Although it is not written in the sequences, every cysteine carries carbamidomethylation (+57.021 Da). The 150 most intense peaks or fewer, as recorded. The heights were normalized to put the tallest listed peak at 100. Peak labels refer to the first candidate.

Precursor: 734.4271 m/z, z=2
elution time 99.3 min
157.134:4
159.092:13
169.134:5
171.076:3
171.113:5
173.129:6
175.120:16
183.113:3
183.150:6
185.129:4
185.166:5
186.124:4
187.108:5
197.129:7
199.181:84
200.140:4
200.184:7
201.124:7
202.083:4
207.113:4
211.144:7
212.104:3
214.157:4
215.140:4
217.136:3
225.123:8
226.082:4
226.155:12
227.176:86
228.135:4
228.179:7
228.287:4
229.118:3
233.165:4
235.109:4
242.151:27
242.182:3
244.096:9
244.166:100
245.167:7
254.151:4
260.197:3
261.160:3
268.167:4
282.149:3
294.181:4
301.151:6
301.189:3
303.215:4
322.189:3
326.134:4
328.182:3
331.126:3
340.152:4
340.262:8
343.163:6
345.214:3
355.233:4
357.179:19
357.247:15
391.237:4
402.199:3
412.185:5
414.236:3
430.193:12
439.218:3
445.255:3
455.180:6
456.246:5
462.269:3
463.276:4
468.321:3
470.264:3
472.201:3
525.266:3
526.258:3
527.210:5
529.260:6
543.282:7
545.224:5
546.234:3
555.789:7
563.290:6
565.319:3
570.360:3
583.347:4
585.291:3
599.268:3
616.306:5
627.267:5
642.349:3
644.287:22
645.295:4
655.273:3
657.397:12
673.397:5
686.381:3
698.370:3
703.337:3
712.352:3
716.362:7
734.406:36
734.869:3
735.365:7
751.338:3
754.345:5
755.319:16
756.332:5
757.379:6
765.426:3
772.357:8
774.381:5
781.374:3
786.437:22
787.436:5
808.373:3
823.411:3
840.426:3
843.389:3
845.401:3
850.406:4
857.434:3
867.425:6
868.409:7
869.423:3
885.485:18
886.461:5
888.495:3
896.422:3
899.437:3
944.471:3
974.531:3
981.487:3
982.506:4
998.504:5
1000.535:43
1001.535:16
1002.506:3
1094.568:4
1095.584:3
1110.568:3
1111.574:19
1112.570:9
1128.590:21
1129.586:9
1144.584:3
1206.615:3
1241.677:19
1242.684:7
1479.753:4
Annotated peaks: 244.166 = y2 +PK; 357.247 = y3 +I; 570.360 = y5 +NV; 657.397 = y6 +S; 786.437 = y7 +E; 1000.535 = y9 +DV; 1128.590 = y10 +Q; 1241.677 = y11 +L; 227.176 = b2 +LL; 340.262 = b3 +L; 468.321 = b4 +Q; 583.347 = b5 +D; 226.155 = y2-H2O; 1110.568 = y10-H2O; 1111.574 = y10-NH3; 555.789 = y10-H2O²⁺; 1094.568 = b10-NH3; 199.181 = a2; 183.150 = int(IP-CO); 201.124 = int(VE-CO); 202.083 = int(SN); 211.144 = int(IP); 214.157 = int(LQ-CO); 229.118 = int(VE); 242.151 = int(LQ); 301.151 = int(SNV); 331.126 = int(ESN); 343.163 = int(QDV); 355.233 = int(LLQ); 357.179 = int(LQD); 414.236 = int(SNVI); 430.193 = int(VESN); 456.246 = int(LQDV); 470.264 = int(LLQD); 472.201 = int(QDVE); 200.184 = a2+i; 228.179 = b2+i; 245.167 = y2+i; 787.436 = y7+i; 1001.535 = y9+i; 1112.570 = y10-NH3+i; 1129.586 = y10+i; 1242.684 = y11+i
Best hit: LLLQDVESNVIPK
ID confidence: 99%
Modified residues: none
Calculated mass: 1466.8344 Da
Precursor error: +3.5 ppm
Species: Bombyx mori
Order not shown by the fragments: N9-V10, P12-K13

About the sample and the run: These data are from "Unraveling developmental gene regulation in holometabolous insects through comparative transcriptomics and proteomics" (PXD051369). The sample under study is from Bombyx mori. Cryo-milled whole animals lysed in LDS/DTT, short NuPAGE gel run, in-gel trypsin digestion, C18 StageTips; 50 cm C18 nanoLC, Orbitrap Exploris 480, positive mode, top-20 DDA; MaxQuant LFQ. Conditions of this sample: material: whole animal; time: egg, freshly laid (white); stage: egg. Protein digestion was performed with trypsin. MS/MS on Orbitrap Exploris 480, fragmentation by HCD.